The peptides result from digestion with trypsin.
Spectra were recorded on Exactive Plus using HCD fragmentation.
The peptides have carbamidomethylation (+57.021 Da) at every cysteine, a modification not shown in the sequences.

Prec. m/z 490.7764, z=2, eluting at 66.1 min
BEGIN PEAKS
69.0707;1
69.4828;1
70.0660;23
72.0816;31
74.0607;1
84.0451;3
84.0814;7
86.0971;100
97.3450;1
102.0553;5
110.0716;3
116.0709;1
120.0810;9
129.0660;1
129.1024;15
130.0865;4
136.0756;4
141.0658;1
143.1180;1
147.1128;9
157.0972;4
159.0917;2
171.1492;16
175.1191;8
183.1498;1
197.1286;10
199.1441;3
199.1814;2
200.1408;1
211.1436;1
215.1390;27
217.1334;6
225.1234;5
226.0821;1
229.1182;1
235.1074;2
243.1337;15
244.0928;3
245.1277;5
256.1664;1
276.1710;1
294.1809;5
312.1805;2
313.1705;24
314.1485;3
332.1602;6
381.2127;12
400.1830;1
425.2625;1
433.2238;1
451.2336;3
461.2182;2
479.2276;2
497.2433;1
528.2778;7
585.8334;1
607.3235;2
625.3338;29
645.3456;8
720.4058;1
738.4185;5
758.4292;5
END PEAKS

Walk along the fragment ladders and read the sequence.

The precursor is at m/z 490.7764, its charge is 2+, and its neutral mass is 979.538 Da.

y series, read from the C-terminus, beginning at water plus a proton (19.018):
y1 147.1128: +128.0950 = K
y2 294.1809: +147.0681 = F
y3 381.2127: +87.0318 = S
y4 528.2778: +147.0651 = F
y5 625.3338: +97.0560 = P
y6 738.4185: +113.0847 = L/I
Final y -> MH+: 242.13 = a gap (could be E + L/I, or K + N, in either order)

What the steps support is <242.13>LPFSFK; they leave the rest open. L is written for L/I.

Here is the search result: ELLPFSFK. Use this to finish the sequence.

242.13 Da is EL, whose residues add up to 242.127.
Its calculated mass is 979.538 Da, and the precursor gives 979.538.

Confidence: 99%
Peak assignments: 70.0660: P immonium, 84.0451: E-H2O immonium, 84.0814: K-NH3 immonium, 86.0971: L/I immonium, 102.0553: a1+, 120.0810: F immonium, 129.1024: y1-H2O+, 130.0865: y1-NH3+, 147.1128: y1+, 183.1498: int. LP-CO, 211.1436: int. LP, 215.1390: a2+, 217.1334: int. PF-CO, 225.1234: b2-H2O+, 235.1074: int. FS, 243.1337: b2+, 245.1277: int. PF, 276.1710: y2-H2O+, 294.1809: y2+, 313.1705: y5++, 314.1485: int. PFS-H2O, 332.1602: int. PFS, 381.2127: y3+, 479.2276: int. PFSF, 528.2778: y4+, 607.3235: y5-H2O+, 625.3338: y5+, 720.4058: y6-H2O+, 738.4185: y6+
Further peaks fit a co-eluting peptide: VVGVENIIGYLHR, 3+, precursor 490.28. Ions: 175.1191: y1+, 199.1441: b2+, 256.1664: b3+, 425.2625: y3+, 645.3456: y5+, 758.4292: y6+